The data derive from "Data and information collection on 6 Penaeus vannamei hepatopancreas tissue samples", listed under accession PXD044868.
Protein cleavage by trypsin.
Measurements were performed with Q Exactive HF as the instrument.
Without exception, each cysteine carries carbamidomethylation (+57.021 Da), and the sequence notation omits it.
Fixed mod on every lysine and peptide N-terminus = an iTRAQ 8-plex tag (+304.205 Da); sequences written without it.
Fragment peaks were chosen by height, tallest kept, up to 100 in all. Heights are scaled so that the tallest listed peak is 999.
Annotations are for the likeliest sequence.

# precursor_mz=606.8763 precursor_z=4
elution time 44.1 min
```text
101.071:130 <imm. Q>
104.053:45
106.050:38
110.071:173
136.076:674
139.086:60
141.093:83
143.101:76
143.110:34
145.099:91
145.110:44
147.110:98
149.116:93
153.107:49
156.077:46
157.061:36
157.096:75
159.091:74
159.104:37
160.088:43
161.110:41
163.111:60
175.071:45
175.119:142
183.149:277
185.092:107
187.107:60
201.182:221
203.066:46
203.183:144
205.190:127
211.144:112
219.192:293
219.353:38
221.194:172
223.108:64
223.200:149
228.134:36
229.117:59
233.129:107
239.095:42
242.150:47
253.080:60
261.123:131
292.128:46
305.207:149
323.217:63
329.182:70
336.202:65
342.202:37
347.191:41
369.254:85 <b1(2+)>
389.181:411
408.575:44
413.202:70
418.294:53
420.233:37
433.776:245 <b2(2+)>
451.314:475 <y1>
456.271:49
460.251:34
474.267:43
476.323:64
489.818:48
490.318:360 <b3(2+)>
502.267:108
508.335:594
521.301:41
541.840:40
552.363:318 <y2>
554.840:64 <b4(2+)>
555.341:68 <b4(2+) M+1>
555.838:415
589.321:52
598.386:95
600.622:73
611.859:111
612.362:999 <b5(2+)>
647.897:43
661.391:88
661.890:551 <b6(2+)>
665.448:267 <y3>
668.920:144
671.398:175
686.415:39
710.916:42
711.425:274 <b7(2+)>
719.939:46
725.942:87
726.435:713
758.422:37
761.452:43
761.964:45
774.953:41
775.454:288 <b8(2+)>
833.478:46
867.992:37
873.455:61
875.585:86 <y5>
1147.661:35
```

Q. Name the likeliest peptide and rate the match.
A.
#1 KELEDVVQPIITK	very high, 99%

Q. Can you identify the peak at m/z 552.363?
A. mz=552.363; ion=y2; description=the last 2 residues (TK), charge 1+